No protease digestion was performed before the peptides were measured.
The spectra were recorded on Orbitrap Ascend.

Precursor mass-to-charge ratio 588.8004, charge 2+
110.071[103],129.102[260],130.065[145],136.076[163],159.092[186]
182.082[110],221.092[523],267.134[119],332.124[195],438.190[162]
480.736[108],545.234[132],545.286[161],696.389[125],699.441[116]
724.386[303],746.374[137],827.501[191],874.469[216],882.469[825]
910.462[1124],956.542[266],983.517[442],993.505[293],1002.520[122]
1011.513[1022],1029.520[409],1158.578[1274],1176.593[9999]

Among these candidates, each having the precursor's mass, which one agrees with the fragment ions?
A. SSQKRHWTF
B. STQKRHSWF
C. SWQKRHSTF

(A)

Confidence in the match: near certain, 99%
Fragment assignments: 267.134 y2 | 746.374 y5 | 874.469 y6 | 1002.520 y7 | 545.286 y8²⁺ | 724.386 b6 | 910.462 b7 | 1011.513 b8 | 993.505 b8-H2O | 696.389 a6 | 882.469 a7 | 983.517 a8 | 1176.593 parent | 110.071 H immonium | 159.092 W immonium